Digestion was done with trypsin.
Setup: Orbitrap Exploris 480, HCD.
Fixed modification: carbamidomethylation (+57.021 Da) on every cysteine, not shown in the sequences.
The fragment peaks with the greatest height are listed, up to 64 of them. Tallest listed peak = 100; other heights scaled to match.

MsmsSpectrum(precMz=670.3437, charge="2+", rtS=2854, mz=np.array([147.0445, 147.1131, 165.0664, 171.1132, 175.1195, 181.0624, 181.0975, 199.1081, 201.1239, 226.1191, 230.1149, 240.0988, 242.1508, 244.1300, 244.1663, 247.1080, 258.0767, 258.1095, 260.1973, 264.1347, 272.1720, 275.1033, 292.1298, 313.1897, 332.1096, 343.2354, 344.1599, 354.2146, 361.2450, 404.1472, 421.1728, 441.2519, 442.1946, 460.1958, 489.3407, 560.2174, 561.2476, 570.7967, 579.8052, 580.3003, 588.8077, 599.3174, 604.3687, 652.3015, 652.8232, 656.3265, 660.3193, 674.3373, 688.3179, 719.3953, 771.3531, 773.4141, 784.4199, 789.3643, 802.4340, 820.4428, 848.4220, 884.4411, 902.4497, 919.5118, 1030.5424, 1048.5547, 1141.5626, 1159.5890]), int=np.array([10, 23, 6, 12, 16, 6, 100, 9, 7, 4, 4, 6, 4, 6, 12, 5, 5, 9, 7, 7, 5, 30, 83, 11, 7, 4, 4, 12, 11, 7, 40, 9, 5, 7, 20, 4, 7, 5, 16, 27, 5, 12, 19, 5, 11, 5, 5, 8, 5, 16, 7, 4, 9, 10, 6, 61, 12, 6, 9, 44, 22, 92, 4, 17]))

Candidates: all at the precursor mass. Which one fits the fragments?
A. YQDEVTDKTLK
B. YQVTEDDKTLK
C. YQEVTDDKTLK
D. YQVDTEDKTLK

C, sequence YQEVTDDKTLK. Compare the matched b and y ions: 8 for A, 10 for B, 12 for C and 8 for D.

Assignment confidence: very strong
Identified fragments: 1048.55 y9; 292.13 b2; 820.44 y7; 919.51 y8; 421.17 b3; 275.10 b2-NH3; 580.30 y10-NH3 2+; 147.11 y1; 1030.54 y9-H2O; 489.34 y4; 604.37 y5; 1159.59 y10-NH3; 579.81 y10-H2O 2+; 719.40 y6; 361.25 y3; 258.11 int QE; 264.13 a2; 332.11 int TDD; 404.15 b3-NH3; 260.20 y2; 201.12 int VT; 244.13 int DK; 240.10 int QE-H2O; 802.43 y7-H2O; 588.81 y10 2+; 230.11 int QE-CO; 343.24 y3-H2O